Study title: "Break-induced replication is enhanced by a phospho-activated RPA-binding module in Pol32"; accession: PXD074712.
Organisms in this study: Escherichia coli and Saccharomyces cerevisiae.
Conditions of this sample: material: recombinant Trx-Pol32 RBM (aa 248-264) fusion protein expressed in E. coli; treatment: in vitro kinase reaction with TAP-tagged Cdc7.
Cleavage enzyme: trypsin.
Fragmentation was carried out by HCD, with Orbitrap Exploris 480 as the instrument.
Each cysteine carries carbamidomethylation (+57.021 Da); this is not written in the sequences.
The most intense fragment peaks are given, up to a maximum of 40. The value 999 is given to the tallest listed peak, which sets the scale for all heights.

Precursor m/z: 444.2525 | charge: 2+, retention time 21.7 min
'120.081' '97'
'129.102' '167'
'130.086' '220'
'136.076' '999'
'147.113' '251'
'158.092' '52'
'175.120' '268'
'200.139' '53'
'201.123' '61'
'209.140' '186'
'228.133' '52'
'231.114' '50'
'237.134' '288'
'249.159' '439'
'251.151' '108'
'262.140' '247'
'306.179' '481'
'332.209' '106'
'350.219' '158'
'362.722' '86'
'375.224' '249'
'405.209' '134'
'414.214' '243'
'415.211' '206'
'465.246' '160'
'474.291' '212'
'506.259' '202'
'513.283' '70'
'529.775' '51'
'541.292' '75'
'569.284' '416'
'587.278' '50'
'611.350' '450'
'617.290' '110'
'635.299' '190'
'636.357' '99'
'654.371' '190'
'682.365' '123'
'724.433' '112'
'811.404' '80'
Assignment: YLHVLDK (confidence 99%)
PTMs: none
Molecular formula: C42H66N10O11
Calculated mass: 886.4913 Da
Share of listed intensity explained: 66%
Bond coverage: 6 of 6
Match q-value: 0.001
Protein's organism: Escherichia coli
Residues whose order the peaks leave open: none
Interpreted peaks: 129.102 = y1-H2O; 130.086 = y1-NH3; 136.076 = imm. Y; 147.113 = y1; 209.140 = HV-CO internal; 237.134 = HV internal; 249.159 = a2; 251.151 = LH internal; 262.140 = y2; 306.179 = y5++; 350.219 = LHV internal; 362.722 = y6++; 375.224 = y3; 414.214 = b3; 465.246 = HVLD internal; 474.291 = y4; 513.283 = b4; 611.350 = y5; 724.433 = y6